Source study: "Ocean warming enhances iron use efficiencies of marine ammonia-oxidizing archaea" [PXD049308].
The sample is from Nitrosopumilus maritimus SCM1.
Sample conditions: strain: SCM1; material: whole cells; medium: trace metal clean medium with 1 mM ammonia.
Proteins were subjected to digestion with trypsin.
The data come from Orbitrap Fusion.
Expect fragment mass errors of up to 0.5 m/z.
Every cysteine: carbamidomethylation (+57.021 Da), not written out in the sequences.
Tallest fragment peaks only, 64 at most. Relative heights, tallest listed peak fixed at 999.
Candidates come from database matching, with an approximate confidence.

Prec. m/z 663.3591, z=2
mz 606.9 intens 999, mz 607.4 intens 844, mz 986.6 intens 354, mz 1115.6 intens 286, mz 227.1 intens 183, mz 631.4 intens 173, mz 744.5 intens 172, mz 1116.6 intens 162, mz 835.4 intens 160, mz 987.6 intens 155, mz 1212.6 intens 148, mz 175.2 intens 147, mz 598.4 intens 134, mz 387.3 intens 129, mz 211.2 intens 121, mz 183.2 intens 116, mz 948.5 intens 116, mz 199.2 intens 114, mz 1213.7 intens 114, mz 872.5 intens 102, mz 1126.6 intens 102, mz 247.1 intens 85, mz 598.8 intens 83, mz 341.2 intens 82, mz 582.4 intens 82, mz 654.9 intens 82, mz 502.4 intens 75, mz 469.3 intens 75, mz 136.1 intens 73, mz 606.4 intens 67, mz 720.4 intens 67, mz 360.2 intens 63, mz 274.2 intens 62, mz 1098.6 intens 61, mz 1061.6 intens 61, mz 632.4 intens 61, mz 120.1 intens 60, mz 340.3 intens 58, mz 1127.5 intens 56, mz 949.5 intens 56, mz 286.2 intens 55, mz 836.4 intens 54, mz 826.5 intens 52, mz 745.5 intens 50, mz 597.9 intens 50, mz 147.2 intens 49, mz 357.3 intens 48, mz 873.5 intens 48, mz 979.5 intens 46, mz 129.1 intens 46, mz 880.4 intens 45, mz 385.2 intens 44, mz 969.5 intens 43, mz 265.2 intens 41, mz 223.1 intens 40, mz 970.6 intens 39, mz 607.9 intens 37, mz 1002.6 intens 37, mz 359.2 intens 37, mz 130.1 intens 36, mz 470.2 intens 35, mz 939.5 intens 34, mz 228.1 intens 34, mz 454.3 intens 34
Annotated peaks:
175.2 y1
274.2 y2
387.3 y3
502.4 y4
631.4 y5
744.5 y6
872.5 y7
986.6 y8
1115.6 y9
1212.6 y10
606.9 y10++
211.2 b2
340.3 b3
454.3 b4
582.4 b5
939.5 b8
969.5 y8-NH3
1098.6 y9-NH3
183.2 a2
632.4 y5 13C
745.5 y6 13C
873.5 y7 13C
987.6 y8 13C
1116.6 y9 13C
1213.7 y10 13C
Leading candidate: IPENQIEDLVR
Certainty: firm
Elemental formula: C57H96N16O20; Theoretical neutral mass: 1324.6987 Da; Backbone bonds with an ion: 10 of 10; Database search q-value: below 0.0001; Protein match: Methionine adenosyltransferase (Nmar_0085, A9A124); Measured neutral mass: 1324.704 Da; Residues whose order the peaks leave open: none